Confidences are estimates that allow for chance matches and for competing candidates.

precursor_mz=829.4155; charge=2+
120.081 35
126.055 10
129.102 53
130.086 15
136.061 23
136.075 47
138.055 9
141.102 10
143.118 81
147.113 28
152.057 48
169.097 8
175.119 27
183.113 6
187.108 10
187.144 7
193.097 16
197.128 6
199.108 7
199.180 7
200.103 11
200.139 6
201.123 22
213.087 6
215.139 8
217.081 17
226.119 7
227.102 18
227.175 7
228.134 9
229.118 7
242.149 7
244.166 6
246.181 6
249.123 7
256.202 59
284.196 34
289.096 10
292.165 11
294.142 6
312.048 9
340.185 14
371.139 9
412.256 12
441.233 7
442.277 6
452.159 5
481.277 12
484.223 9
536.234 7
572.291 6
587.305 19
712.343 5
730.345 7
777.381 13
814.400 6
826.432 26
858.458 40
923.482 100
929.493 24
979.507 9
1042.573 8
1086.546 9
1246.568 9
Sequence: [Carbamidomethyl]-LLQC[Carbamidomethyl]YPPPEDAAVK
Chance of being right: 70%
Fragment matches:
147.11	y1
246.18	y2
826.43	y8
923.48	y9
1086.55	y10
1246.57	y11
284.20	b2
412.26	b3
572.29	b4
129.10	y1-H2O
130.09	y1-NH3
712.34	y7-NH3
814.40	b6-H2O
143.12	a1
256.20	a2
199.11	internal PE-CO
227.10	internal PE
242.15	internal LQ
289.10	internal QC[Carbamidomethyl]
292.17	internal PPP
452.16	internal QC[Carbamidomethyl]Y
536.23	internal PPPED
136.08	Imm-Y

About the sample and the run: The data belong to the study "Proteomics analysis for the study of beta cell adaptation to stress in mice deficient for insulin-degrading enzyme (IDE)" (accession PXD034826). Sample from Mus musculus. Conditions of this sample: strain: NOD; material: pancreatic islets. For digestion, trypsin was used. Instrument for these spectra: timsTOF. Processing: isotope clusters collapsed and converted to charge 1; other peaks left as measured.